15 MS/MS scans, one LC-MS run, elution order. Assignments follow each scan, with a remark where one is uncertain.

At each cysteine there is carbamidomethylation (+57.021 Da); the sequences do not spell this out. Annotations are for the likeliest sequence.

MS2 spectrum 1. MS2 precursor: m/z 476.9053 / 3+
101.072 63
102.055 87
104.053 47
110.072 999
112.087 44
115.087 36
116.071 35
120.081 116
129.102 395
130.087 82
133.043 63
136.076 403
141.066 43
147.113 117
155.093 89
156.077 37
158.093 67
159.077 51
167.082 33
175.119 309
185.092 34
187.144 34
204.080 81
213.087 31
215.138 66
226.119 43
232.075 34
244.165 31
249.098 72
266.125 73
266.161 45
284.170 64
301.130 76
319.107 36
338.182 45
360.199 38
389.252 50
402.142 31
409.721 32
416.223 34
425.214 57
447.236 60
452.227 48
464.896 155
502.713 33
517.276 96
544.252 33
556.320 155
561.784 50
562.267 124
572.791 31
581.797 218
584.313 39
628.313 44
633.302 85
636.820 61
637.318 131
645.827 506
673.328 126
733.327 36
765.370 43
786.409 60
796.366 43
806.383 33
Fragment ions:
y1	175.12
y3	389.25
y8^2	517.28
y9^2	581.80
y10^2	645.83
b2	266.13
y1-NH3	158.09
y6-NH3	786.41
y9-H2O^2	572.79
y10-H2O^2	636.82
y10-NH3^2	637.32
b2-NH3	249.10
internal TL-CO	187.14
internal TL	215.14
immonium Q	101.07
immonium E	102.06
immonium M	104.05
immonium H	110.07
immonium R-NH3	112.09
Candidate sequences:
1. HQEMVREETLR as its M+1 isotope: 98%
PTMs: none
Formula: C58H98N20O20S
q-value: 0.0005

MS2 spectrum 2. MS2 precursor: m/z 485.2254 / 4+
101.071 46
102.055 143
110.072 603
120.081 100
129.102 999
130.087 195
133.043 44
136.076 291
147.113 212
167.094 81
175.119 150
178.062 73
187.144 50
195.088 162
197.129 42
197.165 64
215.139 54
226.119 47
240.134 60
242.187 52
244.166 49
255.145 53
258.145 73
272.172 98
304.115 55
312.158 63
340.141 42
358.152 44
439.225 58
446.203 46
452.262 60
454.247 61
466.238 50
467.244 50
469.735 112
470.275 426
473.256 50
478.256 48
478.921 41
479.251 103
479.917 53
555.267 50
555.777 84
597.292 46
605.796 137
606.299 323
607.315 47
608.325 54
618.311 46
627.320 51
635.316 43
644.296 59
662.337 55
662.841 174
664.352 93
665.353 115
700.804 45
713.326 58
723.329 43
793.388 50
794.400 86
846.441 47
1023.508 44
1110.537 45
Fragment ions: nothing assigned
Candidate sequences: none found

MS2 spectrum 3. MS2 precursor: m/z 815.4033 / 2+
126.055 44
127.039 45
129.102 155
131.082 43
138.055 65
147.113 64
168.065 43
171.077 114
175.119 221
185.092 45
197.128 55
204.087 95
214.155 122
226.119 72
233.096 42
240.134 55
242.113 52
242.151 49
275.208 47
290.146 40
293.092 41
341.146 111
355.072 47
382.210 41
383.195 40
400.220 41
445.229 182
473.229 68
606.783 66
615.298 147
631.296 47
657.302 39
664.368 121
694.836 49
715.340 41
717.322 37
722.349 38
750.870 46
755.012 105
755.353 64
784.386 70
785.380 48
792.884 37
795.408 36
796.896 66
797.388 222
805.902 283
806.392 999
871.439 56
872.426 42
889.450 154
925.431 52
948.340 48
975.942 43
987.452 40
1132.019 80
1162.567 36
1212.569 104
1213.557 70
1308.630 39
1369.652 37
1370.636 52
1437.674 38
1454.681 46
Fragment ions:
y1	175.12
y2	290.15
y7	889.45
y7^2	445.23
y10^2	615.30
y13^2	750.87
b2	242.15
b4	400.22
b13	1454.68
y7-H2O	871.44
y7-NH3	872.43
y8-NH3	987.45
y10-NH3	1212.57
y10-NH3^2	606.78
y11-NH3^2	657.30
y12-H2O	1369.65
y12-NH3	1370.64
b4-H2O	382.21
b4-NH3	383.20
b7-H2O	722.35
b13-NH3	1437.67
a2	214.16
precursor-H2O^2	805.90
precursor-NH3^2	806.39
internal PQ	226.12
internal PQD	341.15
Candidate sequences:
1. QIGTPQDSEQVRDR as its M+1 isotope: 90%
PTMs: none
Formula: C65H109N23O26
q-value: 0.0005

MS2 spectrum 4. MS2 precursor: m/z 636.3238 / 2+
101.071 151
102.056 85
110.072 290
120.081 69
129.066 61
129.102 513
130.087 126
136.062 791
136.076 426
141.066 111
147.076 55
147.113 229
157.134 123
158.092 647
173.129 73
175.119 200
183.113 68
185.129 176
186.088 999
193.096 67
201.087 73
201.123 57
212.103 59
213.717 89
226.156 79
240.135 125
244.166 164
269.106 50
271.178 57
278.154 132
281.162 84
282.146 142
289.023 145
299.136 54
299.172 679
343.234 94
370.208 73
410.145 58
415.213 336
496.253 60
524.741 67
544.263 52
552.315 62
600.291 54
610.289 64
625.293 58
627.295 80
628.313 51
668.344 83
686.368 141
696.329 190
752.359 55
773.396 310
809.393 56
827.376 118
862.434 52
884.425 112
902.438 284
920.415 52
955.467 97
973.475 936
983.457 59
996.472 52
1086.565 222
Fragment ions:
y1	147.11
y2	278.15
y3	415.21
y6	686.37
y7	773.40
y8	902.44
y9	973.48
y10	1086.57
b2	186.09
b3	299.17
b4	370.21
y1-H2O	129.10
y1-NH3	130.09
y8-H2O	884.43
y9-H2O	955.47
b3-H2O	281.16
b3-NH3	282.15
b7-H2O	625.29
a2	158.09
a3	271.18
internal AI-CO	157.13
internal AI	185.13
internal AE	201.09
internal HM	269.11
immonium E	102.06
immonium H	110.07
Candidate sequences:
1. NAIAESGTLHMK: 99%
PTMs: none
Formula: C53H90N16O18S
Precursor error: -0.7 ppm
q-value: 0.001
Cleavage: one end was not made by the enzyme

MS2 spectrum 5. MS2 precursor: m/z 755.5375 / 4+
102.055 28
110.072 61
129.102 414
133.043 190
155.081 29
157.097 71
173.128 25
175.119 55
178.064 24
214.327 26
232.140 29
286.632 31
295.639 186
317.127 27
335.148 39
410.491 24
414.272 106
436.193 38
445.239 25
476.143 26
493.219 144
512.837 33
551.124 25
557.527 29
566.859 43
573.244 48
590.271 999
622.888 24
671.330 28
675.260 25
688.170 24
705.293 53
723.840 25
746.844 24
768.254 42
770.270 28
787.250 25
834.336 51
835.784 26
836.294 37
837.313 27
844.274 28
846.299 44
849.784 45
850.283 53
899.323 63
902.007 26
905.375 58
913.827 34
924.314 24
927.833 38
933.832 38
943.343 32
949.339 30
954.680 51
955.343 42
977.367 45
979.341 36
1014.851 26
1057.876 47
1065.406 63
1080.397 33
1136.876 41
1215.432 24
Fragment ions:
y1	175.12
y2	335.15
y3	436.19
y4	493.22
y5	590.27
y5^2	295.64
y6	705.29
y7	834.34
y8	905.38
y9	1065.41
y23^3	954.68
b2	157.10
b3	317.13
b7	844.27
b8	943.34
b9	1080.40
b14^2	846.30
b15^2	927.83
b16^2	977.37
y5-NH3	573.24
y5-H2O^2	286.63
a2	129.10
internal PG	155.08
internal CAED	476.14
internal CCDD	551.12
immonium E	102.06
immonium H	110.07
immonium C(cam)	133.04
Candidate sequences:
1. GVCCDDHVHCCPHGYVCAEDPGTCR as its M+1 isotope: 99%
PTMs: only the fixed ones
Formula: C118H176N40O42S6
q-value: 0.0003

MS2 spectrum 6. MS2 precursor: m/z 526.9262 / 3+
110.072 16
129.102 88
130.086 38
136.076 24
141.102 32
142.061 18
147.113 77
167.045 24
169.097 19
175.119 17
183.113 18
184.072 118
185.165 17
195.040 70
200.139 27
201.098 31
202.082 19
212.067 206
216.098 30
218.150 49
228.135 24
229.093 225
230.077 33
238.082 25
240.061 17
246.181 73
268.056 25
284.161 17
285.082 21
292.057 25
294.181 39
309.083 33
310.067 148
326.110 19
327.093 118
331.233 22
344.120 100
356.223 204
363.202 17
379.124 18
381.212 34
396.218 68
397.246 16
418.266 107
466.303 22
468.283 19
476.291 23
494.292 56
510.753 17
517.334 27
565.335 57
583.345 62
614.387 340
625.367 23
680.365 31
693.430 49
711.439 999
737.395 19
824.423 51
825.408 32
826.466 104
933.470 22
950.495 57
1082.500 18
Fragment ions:
y1	147.11
y2	246.18
y9	1082.50
b2	169.10
y1-H2O	129.10
y1-NH3	130.09
a2	141.10
immonium Y	136.08
Candidate sequences:
1. APTNIEDEGKYDVK: 65%

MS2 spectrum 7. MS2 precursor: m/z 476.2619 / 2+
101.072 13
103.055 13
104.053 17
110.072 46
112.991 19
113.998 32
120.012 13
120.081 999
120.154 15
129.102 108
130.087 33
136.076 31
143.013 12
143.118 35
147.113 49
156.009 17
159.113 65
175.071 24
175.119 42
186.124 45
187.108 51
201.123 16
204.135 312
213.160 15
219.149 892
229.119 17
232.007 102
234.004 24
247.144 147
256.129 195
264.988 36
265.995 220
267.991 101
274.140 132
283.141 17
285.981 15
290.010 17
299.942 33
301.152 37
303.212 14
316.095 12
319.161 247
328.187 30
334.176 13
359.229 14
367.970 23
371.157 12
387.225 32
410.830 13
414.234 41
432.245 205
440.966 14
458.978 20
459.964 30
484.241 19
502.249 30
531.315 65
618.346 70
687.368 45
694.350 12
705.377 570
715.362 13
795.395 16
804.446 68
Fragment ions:
y1	147.11
y2	204.14
y3	319.16
y4	432.25
y5	531.32
y6	618.35
y7	705.38
y8	804.45
b2	247.14
b3	334.18
y1-H2O	129.10
y1-NH3	130.09
y2-H2O	186.12
y2-NH3	187.11
y3-H2O	301.15
y4-H2O	414.23
y7-H2O	687.37
a2	219.15
internal SS	175.07
internal LD-CO	201.12
internal VL	213.16
internal LD	229.12
internal VSS-H2O	256.13
internal VSS	274.14
internal VLD	328.19
internal SSVL	387.23
immonium F	120.08
Candidate sequences:
1. FVSSVLDGK: 99%
PTMs: none
Formula: C43H70N10O14
Precursor error: +2.0 ppm
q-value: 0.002
Cleavage: one end was not made by the enzyme

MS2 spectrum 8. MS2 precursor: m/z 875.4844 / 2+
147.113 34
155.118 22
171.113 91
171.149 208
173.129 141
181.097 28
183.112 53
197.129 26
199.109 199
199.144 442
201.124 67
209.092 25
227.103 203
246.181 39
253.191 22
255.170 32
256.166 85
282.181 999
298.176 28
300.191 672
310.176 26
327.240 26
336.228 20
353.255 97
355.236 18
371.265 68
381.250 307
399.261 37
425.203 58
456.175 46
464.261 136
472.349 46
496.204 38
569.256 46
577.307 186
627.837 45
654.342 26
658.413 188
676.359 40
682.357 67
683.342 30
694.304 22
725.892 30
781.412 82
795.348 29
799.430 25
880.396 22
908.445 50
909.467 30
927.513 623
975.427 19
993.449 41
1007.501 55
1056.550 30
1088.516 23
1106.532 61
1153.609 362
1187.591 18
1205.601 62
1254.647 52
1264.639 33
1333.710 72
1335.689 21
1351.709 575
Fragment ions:
y1	147.11
y2	246.18
y4	472.35
y6	658.41
y9	927.51
y9^2	464.26
y10	1056.55
y11	1153.61
y11^2	577.31
y12	1254.65
y12^2	627.84
y13	1351.71
y13^2	676.36
y14^2	725.89
b2	199.14
b3	300.19
b4	399.26
y13-H2O	1333.71
b3-H2O	282.18
b4-H2O	381.25
a2	171.15
a4	371.27
internal PT-CO	171.11
internal VT-CO	173.13
internal PT-H2O	181.10
internal VT-H2O	183.11
internal VP	197.13
internal PT	199.11
internal VT	201.12
internal PE-H2O	209.09
internal PE	227.10
internal TVP	298.18
internal PTPE	425.20
internal PGDGE	456.18
internal PEPGD	496.20
internal PGDGEL	569.26
Candidate sequences:
1. VVTVPTPEPGDGELLVK: 99%
PTMs: none
Formula: C79H132N18O26
Precursor error: -1.0 ppm
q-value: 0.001
Cleavage: one end was not made by the enzyme

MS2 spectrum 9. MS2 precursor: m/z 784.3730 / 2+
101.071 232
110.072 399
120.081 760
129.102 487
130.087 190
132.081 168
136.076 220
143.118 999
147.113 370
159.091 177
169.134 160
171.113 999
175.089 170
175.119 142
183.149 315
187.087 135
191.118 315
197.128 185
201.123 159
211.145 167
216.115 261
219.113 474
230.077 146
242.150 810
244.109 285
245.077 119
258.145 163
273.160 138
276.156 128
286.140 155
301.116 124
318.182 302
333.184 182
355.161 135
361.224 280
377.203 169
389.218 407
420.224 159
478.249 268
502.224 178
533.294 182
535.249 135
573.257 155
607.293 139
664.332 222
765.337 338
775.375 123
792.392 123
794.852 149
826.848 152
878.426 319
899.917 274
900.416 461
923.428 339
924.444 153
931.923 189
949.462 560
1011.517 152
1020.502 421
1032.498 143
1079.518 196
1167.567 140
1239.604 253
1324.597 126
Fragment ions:
y1	147.11
y3	420.22
y4	535.25
y6	765.34
y7	878.43
y8	949.46
y9	1020.50
y10	1167.57
b2	171.11
b3	286.14
b10	1032.50
y1-H2O	129.10
y1-NH3	130.09
a2	143.12
a3	258.15
internal ADN	301.12
immonium F	120.08
immonium W	159.09
Candidate sequences:
1. VADNFAALTEDSWK as its M+1 isotope: 95%
2. VADN(+0.98)FAALTEDSWK: 5%
A deamidated peptide is hard to tell from a heavier isotope of the unmodified one.
PTMs: none
Formula: C70H103N17O24
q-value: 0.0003

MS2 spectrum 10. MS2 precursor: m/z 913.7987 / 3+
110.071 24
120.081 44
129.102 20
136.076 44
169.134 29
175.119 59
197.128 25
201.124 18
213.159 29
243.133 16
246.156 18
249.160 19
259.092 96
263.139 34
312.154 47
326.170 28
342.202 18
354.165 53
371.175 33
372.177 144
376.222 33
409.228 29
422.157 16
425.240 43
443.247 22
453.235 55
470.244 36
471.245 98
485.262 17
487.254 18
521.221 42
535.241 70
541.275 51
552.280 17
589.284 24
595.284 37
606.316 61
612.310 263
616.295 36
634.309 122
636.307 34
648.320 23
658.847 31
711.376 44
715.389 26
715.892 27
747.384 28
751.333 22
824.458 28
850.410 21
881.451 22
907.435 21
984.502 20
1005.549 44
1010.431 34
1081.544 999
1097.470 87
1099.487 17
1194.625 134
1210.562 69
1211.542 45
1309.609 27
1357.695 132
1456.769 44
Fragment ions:
y1	175.12
y2	246.16
y5	636.31
y6	751.33
y7	850.41
y8	1010.43
y9	1097.47
y10	1210.56
y11	1309.61
b8^2	425.24
b10	1005.55
b13^2	658.85
b14^2	715.39
immonium H	110.07
immonium F	120.08
b14^2 M+1	715.89
Candidate sequences:
1. IQHGGLKDGVPVDLVLSCVDNFEAR as its M+1 isotope: 98%
PTMs: only the fixed ones
Formula: C119H192N34O38S
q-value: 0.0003

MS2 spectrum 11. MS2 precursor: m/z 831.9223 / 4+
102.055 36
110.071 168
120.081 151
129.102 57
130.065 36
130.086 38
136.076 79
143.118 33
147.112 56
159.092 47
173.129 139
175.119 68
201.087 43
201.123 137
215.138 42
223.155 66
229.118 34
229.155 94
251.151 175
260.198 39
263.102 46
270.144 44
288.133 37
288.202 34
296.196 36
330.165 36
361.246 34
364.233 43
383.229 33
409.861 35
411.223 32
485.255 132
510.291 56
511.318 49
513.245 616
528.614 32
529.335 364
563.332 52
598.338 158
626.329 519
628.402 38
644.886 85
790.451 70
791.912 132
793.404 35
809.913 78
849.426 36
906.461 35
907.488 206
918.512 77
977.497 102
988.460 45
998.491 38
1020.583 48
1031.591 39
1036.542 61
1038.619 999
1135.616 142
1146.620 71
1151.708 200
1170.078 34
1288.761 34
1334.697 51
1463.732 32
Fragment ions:
y1	175.12
y7	907.49
y13^2	791.91
y14^2	849.43
y20^2	1170.08
b2	201.12
y6-NH3	793.40
b3-H2O	296.20
a2	173.13
immonium E	102.06
immonium H	110.07
immonium Y	136.08
Candidate sequences:
1. VTIAEVEEIVEDGQIDPNDVHIPHVYVHR as its M+2 isotope: 90%
PTMs: none
Formula: C147H228N40O48
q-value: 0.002

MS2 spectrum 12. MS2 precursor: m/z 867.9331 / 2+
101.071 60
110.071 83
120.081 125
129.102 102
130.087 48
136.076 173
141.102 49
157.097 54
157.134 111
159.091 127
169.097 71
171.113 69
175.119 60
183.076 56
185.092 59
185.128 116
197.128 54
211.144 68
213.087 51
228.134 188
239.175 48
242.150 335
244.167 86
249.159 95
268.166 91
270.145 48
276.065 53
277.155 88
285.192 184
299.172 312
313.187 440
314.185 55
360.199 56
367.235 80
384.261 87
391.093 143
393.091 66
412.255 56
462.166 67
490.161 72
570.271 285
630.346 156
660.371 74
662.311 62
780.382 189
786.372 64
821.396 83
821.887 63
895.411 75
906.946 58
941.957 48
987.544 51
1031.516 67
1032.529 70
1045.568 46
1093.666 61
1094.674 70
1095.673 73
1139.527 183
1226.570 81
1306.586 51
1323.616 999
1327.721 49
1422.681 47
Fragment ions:
y1	175.12
y3	360.20
y6	780.38
y7	895.41
y9	1139.53
y9^2	570.27
y10	1226.57
y11	1323.62
y11^2	662.31
y12	1422.68
b2	185.13
b3	242.15
b4	313.19
b5	412.26
y11-NH3	1306.59
a2	157.13
a4	285.19
a5	384.26
internal PS-CO	157.10
internal IG	171.11
internal PS	185.09
internal VP	197.13
internal GAV	228.13
internal AVP	268.17
internal DC	276.07
internal LAN	299.17
immonium F	120.08
Candidate sequences:
1. AIGAVPSPFDCFLANR: 99%
PTMs: only the fixed ones
Formula: C78H119N21O22S
Precursor error: -2.5 ppm
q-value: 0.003
Cleavage: one end was not made by the enzyme

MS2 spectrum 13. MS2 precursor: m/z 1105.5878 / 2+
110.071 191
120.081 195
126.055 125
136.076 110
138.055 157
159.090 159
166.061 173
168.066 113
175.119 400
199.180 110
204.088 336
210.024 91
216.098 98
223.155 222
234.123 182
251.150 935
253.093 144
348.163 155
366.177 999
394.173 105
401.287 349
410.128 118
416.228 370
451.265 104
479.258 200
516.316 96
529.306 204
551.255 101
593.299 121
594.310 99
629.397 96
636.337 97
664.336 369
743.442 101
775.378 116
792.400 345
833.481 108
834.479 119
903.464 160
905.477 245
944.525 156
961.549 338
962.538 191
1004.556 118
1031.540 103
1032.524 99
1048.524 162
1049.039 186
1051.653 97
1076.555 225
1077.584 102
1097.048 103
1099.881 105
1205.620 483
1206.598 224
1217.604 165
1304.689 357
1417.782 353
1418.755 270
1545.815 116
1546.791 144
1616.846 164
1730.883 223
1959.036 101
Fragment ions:
y1	175.12
y3	401.29
y4	516.32
y5	629.40
y7	833.48
y8	961.55
y9	1076.56
y10	1205.62
y11	1304.69
y12	1417.78
y13	1545.82
y14	1616.85
y15	1730.88
y17	1959.04
y18^2	1048.52
b2	251.15
b3	366.18
b4	479.26
b5	593.30
b6	664.34
b7	792.40
b8	905.48
b9	1004.56
y8-NH3	944.53
y10-H2O^2	594.31
b3-H2O	348.16
b7-NH3	775.38
a2	223.16
a4	451.27
internal HD	253.09
immonium H	110.07
immonium F	120.08
y7 M+1	834.48
Candidate sequences:
1. LHDINAQLVEDQGFLDLLR as its M+1 isotope: 99%
PTMs: none
Formula: C98H157N27O31
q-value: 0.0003

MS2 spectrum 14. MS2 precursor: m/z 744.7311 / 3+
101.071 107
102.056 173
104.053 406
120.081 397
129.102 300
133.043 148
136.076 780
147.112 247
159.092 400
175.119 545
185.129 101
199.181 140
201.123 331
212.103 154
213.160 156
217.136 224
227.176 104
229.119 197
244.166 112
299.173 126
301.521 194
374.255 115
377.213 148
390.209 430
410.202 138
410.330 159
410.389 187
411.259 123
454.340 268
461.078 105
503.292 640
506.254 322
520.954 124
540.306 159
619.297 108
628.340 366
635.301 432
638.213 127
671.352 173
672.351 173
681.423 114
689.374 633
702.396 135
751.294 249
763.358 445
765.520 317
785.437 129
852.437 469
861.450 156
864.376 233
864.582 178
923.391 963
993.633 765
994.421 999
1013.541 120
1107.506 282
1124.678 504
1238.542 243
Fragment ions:
y1	175.12
y3	377.21
y4	506.25
y5	635.30
y6	763.36
y7	923.39
y8	994.42
y9	1107.51
y10	1238.54
b4	454.34
b7	765.52
b8	864.58
b9	993.63
b10	1124.68
b7-H2O^2	374.26
internal LA	185.13
internal VE-CO	201.12
internal LV	213.16
internal VE	229.12
internal VLPT	411.26
immonium Q	101.07
immonium E	102.06
immonium M	104.05
immonium C(cam)	133.04
Candidate sequences:
1. KLVLPTLVEMLACQEETTR as its M+1 isotope: 99%
PTMs: only the fixed ones
Formula: C96H167N25O31S2
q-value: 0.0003

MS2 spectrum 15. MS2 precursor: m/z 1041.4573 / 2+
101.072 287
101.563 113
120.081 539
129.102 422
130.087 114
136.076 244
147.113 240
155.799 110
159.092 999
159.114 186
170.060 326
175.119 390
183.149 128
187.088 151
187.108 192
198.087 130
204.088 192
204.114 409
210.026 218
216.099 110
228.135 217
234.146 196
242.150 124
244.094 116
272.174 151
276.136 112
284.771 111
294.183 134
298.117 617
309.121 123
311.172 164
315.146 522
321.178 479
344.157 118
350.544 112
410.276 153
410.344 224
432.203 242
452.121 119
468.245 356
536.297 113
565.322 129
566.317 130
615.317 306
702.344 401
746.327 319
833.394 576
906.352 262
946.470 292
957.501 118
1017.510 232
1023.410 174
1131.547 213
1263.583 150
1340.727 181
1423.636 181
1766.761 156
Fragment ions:
y1	147.11
y2	234.15
y3	321.18
y4	468.25
y5	615.32
y6	702.34
y7	833.39
y8	946.47
y9	1017.51
y10	1131.55
y15	1766.76
b2	315.15
y1-H2O	129.10
y1-NH3	130.09
b2-NH3	298.12
internal QS-H2O	198.09
internal QS	216.10
internal QSQ	344.16
immonium Q	101.07
immonium F	120.08
immonium W	159.09
Candidate sequences:
1. WQSQECMNAIMSFFSSK as its M+1 isotope: 99%
PTMs: only the fixed ones
Formula: C90H133N23O28S3
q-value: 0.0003

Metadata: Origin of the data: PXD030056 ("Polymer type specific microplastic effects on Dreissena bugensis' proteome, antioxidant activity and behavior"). The sample material stems from Dreissena rostriformis bugensis. Digestion: trypsin. For these measurements the instrument was Q Exactive HF-X.